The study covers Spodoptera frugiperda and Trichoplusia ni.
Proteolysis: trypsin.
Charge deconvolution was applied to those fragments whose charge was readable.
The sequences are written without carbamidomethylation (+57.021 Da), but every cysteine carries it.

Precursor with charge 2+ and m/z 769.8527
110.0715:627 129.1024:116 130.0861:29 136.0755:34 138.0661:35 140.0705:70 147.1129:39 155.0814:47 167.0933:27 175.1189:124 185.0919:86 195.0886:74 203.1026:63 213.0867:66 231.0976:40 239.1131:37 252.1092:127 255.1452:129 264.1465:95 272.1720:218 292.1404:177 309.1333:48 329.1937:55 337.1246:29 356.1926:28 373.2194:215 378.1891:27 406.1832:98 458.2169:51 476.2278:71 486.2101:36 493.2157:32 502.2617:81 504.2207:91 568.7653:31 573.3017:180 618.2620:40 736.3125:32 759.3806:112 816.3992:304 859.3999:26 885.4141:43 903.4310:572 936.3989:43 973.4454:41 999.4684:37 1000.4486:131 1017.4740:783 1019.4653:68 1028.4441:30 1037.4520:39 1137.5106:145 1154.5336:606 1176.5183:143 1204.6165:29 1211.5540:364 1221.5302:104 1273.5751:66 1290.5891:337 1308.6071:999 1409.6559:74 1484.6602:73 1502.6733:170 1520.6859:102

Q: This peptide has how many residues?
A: It has 14 residues.

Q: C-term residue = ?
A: It is arginine (R).

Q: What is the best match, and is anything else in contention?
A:
#1 ETPGHNSGWAETPR 99%

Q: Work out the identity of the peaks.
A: {"y12": 1308.6071, "y9": 1017.4740, "imm H": 110.0715, "y10": 1154.5336, "y8": 903.4310, "y11": 1211.5540, "y12-H2O": 1290.5891, "y7": 816.3992, "y2": 272.1720, "y3": 373.2194, "y5": 573.3017, "PGH internal": 292.1404, "y10-NH3": 1137.5106, "y9-NH3": 1000.4486, "y2-NH3": 255.1452, "HN internal": 252.1092, "y1": 175.1189, "y6": 759.3806, "PGHN internal": 406.1832, "b5-H2O": 504.2207, "y4": 502.2617, "GH internal": 195.0886, "y13": 1409.6559, "b2-H2O": 213.0867, "a2": 203.1026, "GHN internal": 309.1333, "PG internal": 155.0814, "y8-H2O": 885.4141, "b2": 231.0976, "b6-H2O": 618.2620, "b10": 1037.4520, "y9-H2O": 999.4684, "PGHNS internal": 493.2157, "y10-H2O++": 568.7653, "y3-NH3": 356.1926, "GH-CO internal": 167.0933}

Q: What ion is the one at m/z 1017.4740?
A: For m/z 1017.4740, the assignment is y9: the last 9 residues (NSGWAETPR), charge 1+.

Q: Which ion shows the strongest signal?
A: The m/z 1308.6071 peak is y12, meaning the last 12 residues (PGHNSGWAETPR), charge 1+.

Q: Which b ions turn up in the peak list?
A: b2 and b10.